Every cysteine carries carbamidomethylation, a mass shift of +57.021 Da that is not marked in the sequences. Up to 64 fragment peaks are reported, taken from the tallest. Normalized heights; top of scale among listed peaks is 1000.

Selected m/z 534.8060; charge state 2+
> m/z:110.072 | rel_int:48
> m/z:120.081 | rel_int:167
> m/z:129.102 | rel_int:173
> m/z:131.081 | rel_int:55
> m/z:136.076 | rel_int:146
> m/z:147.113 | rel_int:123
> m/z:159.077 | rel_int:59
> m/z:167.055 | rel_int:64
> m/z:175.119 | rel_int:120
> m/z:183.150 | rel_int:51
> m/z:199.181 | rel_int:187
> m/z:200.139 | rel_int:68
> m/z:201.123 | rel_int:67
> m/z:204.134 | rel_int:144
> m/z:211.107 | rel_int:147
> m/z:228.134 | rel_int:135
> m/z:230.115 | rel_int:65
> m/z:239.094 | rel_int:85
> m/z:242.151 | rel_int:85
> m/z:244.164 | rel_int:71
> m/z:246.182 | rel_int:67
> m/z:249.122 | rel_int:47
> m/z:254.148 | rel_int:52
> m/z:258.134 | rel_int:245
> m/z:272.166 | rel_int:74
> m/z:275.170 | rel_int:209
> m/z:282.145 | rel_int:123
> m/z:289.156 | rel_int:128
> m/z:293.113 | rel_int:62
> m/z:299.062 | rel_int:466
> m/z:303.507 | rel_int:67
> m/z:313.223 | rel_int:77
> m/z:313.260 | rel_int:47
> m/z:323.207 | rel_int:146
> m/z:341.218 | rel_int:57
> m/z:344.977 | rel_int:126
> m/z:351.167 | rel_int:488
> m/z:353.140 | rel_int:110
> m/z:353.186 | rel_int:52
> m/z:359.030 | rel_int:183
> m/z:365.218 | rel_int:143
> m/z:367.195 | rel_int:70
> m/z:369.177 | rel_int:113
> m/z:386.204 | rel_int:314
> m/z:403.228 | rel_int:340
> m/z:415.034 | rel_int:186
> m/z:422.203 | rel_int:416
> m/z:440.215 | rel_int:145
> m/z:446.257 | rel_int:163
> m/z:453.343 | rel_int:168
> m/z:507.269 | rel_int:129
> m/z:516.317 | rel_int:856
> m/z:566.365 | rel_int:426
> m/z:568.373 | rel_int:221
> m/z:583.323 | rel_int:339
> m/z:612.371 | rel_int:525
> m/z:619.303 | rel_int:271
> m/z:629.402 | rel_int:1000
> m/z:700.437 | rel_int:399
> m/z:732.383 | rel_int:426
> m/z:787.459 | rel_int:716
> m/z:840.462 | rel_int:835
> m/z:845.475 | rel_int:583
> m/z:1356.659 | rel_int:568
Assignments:
mz,ion
129.102,y1-H2O
131.081,internal-AS-CO
147.113,y1
159.077,internal-AS
204.134,y2
211.107,b2
230.115,internal-ASA
242.151,internal-IQ
254.148,a3
275.170,y3
282.145,b3
351.167,b4-H2O
369.177,b4
386.204,y4-NH3
403.228,y4
422.203,b5-H2O
440.215,b5
516.317,y5
612.371,y6-NH3
629.402,y6
700.437,y7
787.459,y8
Candidate peptides:
  [-17.0265]-QVASALIQAGK 99%
Modified residues: cyclisation to pyroglutamate on the N-terminus
Molecular formula: C47H81N13O15
Monoisotopic mass: 1067.5975 Da
Matched intensity: 46%
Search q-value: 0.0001
Protein match: Prolyl endopeptidase (CHLRE_17g697650v5, A0A2K3CNQ9)
Location: 51-61
Species: Chlamydomonas reinhardtii

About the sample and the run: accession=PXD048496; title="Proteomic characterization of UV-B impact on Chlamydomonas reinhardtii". Sampled organism(s): Chlamydomonas reinhardtii. Sample conditions: material: cells, membrane-enriched pellet; treatment: control (UV-B blocked); time: 16 h; medium: High Salt Medium. Proteins were digested with trypsin. Analysis was carried out on Q Exactive HF.